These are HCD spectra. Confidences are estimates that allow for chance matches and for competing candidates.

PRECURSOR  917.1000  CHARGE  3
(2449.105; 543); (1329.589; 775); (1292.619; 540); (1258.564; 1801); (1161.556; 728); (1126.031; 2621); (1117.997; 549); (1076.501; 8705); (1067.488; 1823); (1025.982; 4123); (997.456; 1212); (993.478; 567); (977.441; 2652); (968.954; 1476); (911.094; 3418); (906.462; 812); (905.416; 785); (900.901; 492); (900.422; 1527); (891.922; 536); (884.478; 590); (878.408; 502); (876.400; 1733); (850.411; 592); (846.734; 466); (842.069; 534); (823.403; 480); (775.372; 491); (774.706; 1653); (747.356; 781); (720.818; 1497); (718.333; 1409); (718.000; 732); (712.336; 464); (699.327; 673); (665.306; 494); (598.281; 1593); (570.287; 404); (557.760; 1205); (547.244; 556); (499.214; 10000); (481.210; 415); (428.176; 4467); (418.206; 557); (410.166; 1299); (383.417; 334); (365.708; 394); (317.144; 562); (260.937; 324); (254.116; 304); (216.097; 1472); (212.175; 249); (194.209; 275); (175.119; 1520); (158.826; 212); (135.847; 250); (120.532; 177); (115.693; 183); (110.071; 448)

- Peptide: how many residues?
  A total of 26 residues.

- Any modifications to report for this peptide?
  Yes, list cyclisation to pyroglutamate on the N-terminus.

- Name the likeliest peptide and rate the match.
  (pyro)-QTSQAVTGGHTQIQAGSHTETVEQDR
How sure: 0.99

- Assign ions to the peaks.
  H immonium (110.071), y1 (175.119), internal SQ (216.097), internal TSQ (317.144), b4-H2O (410.166), y3 (418.206), b4 (428.176), b5-H2O (481.210), b5 (499.214), y4 (547.244), y9^2 (557.760), a6 (570.287), b6 (598.281), y12^2 (665.306), b7 (699.327), y13-NH3^2 (720.818), y6 (747.356), y7 (876.400), b18-NH3^2 (878.408), y16-NH3^2 (891.922), y16^2 (900.422), prec-H2O^3 (911.094), y17^2 (968.954), y8 (977.441), y18^2 (997.456), y19^2 (1025.982), y20-H2O^2 (1067.488), y20^2 (1076.501), y21^2 (1126.031), y22^2 (1161.556), y11 (1258.564), b13 (1292.619), y12 (1329.589)

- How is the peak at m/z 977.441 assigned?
  What appears at m/z 977.441 is y8, namely the last 8 residues (TETVEQDR), charge 1+.